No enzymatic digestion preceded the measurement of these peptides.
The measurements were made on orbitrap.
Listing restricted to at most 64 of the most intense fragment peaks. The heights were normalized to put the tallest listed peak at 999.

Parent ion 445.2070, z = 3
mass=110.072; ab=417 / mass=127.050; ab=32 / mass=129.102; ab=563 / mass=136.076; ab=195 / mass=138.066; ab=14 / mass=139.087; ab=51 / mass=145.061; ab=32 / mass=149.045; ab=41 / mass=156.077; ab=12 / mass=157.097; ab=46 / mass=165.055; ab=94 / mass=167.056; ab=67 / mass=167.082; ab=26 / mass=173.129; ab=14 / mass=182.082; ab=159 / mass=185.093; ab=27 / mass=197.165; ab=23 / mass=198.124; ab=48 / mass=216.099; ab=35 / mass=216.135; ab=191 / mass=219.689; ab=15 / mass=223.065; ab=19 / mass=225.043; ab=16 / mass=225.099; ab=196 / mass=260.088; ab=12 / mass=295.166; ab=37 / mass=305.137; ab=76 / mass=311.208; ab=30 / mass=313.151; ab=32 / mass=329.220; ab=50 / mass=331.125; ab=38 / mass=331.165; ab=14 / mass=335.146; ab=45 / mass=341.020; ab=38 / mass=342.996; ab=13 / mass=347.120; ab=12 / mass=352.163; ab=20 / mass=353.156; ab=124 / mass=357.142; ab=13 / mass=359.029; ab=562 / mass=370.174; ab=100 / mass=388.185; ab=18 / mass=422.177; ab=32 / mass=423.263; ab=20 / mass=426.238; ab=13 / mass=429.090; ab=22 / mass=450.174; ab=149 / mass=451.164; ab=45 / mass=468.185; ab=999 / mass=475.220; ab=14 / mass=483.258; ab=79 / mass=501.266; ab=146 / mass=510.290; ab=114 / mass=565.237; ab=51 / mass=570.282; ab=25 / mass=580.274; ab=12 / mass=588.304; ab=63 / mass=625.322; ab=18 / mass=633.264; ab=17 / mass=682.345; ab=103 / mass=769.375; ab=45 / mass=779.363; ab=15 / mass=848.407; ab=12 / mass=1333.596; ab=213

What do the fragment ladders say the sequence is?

Precursor m/z = 445.2070, charge = 3+, neutral mass = 1332.599 Da.

y fragments, read from the C-terminus, starting with one water and one proton (19.018):
y1 182.082: +163.064 = Y
y2 295.166: +113.084 = L/I
y3 423.263: +128.097 = K
y4 510.290: +87.027 = S
y5 625.322: +115.032 = D
y6 682.345: +57.023 = G
y7 769.375: +87.030 = S
Between the last y ion and the whole peptide (MH+): 564.23 = an unread stretch

Starting from a proton (1.007), the b series reads from the N-terminus:
b2 225.099: +224.092 = a gap consistent with H + S
b3 353.156: +128.057 = Q
b4 468.185: +115.029 = D
b5 565.237: +97.052 = P

Together the steps give [224.092 Da]QDPSGDSKLY, with each open stretch written as its mass. Any L could be I.

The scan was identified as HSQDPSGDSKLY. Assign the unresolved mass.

224.092 Da is HS, whose residues add up to 224.091.
The peptide's calculated mass is 1332.595 Da.

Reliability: high, 99%
Labelled peaks:
m/z 468.185: b4+
m/z 110.072: H immonium
m/z 1333.596: prec+
m/z 225.099: b2+
m/z 136.076: Y immonium
m/z 216.135: internal-SK
m/z 182.082: y1+
m/z 450.174: b4-H2O+
m/z 353.156: b3+
m/z 510.290: y4+
m/z 682.345: y6+
m/z 565.237: b5+
m/z 329.220: internal-SKL
m/z 198.124: internal-SK-H2O
m/z 157.097: internal-PS-CO
m/z 335.146: b3-H2O+
m/z 769.375: y7+
m/z 331.125: internal-SQD
m/z 295.166: y2+
m/z 216.099: internal-SQ
m/z 127.050: internal-SG-H2O
m/z 313.151: internal-DSK-H2O
m/z 145.061: internal-SG
m/z 311.208: internal-SKL-H2O
m/z 185.093: internal-PS
m/z 167.082: internal-PS-H2O
m/z 423.263: y3+
m/z 388.185: internal-GDSK
m/z 625.322: y5+
m/z 331.165: internal-DSK
m/z 357.142: internal-DPSG
m/z 260.088: internal-SGD
m/z 347.120: internal-SGDS